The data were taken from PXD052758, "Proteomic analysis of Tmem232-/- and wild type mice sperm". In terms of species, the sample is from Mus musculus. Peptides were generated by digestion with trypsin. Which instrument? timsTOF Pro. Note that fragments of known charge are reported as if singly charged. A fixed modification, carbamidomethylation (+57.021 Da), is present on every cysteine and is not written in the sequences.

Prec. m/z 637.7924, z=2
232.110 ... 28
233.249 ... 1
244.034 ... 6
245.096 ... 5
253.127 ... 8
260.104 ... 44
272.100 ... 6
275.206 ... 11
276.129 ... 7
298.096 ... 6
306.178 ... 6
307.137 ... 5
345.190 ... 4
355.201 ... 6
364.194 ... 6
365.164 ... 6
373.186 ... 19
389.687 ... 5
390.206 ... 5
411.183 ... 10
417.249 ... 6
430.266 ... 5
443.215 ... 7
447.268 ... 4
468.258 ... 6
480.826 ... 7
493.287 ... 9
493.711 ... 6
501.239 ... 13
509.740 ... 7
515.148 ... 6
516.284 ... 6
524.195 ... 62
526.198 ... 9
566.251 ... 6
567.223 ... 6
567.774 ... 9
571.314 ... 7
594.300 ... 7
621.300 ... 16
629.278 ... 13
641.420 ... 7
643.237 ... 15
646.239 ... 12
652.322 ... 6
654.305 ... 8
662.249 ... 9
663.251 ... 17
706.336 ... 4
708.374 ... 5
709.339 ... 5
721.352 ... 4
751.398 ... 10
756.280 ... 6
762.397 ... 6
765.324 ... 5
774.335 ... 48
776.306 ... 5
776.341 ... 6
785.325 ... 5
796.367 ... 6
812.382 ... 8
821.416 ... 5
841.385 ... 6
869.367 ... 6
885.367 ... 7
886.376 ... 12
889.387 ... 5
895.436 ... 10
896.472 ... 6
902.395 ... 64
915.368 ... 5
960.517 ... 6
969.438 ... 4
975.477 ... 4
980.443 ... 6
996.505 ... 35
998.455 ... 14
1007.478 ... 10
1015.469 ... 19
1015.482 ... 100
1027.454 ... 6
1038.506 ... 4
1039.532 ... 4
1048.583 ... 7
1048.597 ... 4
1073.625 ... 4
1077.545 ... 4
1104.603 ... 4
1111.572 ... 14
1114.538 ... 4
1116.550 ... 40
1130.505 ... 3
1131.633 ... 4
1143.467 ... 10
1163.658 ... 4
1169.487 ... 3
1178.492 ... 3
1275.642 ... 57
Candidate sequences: {"CVLQIHCGCK": 0.99}
Mods: only the fixed ones; Monoisotopic mass: 1273.5730 Da; Explained intensity: 38%; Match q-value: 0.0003; Residues the ladder does not order: I5-H6, C7-K10
Fragment ions: 232.110 a2, 260.104 b2, 345.190 a3, 373.186 b3, 515.148 int. HCGC, 524.195 y4, 629.278 parent-17^2+, 751.398 b6, 774.335 y6, 885.367 y7-17, 902.395 y7, 998.455 y8-17, 1015.482 y8, 1114.538 y9